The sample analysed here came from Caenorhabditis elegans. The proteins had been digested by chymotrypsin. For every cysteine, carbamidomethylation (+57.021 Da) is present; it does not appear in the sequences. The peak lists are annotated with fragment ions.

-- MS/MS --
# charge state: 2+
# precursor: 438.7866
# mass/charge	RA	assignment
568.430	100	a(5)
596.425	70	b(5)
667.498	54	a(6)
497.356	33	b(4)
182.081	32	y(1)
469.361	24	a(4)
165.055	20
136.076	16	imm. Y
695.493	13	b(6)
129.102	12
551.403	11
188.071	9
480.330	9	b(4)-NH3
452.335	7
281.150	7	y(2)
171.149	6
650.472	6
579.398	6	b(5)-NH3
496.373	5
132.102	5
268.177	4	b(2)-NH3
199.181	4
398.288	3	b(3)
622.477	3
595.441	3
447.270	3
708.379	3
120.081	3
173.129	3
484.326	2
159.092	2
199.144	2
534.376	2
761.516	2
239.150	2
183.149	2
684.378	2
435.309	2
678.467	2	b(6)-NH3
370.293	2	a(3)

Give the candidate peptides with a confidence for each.
KRLVVVY - almost certain

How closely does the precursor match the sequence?
The expected m/z is 438.7869, making the error -0.7 ppm.

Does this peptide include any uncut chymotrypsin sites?
1 altogether: after L3.

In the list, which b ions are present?
b3, b4, b5 and b6.

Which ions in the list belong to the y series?
y1 and y2.